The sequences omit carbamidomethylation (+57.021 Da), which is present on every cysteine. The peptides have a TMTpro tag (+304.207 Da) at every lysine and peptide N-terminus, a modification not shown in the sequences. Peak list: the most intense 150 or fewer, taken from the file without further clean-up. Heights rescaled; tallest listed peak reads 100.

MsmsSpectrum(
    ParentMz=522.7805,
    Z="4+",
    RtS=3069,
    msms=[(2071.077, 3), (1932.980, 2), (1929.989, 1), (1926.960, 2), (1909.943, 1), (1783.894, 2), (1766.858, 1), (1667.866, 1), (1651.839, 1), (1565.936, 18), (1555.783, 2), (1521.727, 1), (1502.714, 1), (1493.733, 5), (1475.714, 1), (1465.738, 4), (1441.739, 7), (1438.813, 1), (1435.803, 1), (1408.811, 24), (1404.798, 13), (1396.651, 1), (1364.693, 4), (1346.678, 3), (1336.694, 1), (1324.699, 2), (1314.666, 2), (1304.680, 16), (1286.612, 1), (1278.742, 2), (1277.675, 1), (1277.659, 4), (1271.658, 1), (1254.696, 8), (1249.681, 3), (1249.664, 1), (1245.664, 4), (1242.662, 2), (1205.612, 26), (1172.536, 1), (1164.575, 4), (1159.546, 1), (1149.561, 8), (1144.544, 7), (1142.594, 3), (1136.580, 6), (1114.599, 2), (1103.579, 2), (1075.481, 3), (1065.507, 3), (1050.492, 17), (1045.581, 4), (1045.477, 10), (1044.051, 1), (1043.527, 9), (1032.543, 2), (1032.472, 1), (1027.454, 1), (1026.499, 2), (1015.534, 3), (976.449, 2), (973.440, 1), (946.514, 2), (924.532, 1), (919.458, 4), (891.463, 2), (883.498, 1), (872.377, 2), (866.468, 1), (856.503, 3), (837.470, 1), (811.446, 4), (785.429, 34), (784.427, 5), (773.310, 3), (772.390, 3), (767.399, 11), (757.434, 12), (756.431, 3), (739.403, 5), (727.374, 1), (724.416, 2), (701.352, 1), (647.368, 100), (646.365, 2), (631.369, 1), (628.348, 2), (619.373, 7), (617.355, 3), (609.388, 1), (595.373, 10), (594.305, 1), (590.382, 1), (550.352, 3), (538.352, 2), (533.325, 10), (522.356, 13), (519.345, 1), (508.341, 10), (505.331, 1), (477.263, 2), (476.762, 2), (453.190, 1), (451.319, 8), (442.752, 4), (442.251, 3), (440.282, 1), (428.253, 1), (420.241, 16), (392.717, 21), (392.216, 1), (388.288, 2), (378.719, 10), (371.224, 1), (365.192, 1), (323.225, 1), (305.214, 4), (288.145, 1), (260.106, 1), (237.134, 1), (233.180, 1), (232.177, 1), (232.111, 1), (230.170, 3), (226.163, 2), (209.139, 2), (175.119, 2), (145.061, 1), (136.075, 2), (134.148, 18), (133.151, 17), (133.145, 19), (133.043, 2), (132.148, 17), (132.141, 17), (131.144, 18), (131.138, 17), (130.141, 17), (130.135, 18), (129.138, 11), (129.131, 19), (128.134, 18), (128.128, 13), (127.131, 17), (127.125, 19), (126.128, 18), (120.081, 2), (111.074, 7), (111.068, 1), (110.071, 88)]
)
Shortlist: no peptide assigned

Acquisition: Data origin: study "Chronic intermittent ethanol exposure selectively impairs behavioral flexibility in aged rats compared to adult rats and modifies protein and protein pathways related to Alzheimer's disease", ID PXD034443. The sample material stems from Rattus norvegicus. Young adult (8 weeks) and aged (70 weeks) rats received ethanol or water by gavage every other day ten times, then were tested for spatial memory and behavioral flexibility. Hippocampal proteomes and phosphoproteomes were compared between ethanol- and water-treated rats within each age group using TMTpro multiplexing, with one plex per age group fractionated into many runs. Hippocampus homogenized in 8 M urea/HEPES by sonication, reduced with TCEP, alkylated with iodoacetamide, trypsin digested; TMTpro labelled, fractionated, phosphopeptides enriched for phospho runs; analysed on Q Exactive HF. Recorded for this sample: material: hippocampus; time: young adult (8 weeks old at start); tmt mix: ethanol gavage and water gavage rats; fraction: 24. Proteolysis was carried out with trypsin. The spectra were recorded on Q Exactive HF.